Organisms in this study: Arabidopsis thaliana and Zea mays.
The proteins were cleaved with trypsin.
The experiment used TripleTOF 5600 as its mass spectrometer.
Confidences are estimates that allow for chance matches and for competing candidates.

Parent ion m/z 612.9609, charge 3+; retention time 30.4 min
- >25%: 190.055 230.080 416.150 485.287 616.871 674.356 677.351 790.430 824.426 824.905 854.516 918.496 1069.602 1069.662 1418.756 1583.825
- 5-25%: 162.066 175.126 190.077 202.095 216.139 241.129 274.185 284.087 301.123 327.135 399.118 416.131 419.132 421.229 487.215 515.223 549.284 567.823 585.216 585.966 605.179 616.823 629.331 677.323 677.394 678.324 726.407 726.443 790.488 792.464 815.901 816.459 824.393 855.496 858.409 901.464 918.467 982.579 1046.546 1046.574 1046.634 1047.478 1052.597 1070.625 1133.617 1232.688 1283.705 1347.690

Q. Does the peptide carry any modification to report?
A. Yes, report acetylation on the N-terminus, oxidation on M1 and oxidation on M13.

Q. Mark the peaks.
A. 175.126 y1; 274.185 y2; 421.229 y3; 549.284 y4; 677.351 y5; 790.430 y6; 918.496 y7; 1046.574 y8; 1133.617 y9; 1232.688 y10; 616.823 y10^2; 1347.690 y11; 674.356 y11^2; 1418.756 y12; 824.426 y14^2; 190.055 b1; 419.132 b3; 605.179 b5; 1047.478 b9; 485.287 y4-CH4SO; 901.464 y7-NH3; 982.579 y8-CH4SO; 1283.705 y11-CH4SO; 1583.825 y14-CH4SO; 815.901 y14-NH3^2; 515.223 b9-H2O^2; 216.139 int(SK); 230.080 int(ND); 416.150 int(NDAD)

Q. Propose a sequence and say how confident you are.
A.
#1 [+42.0106]-M[+15.9949]NDADVSKQIQQM[+15.9949]VR | 0.99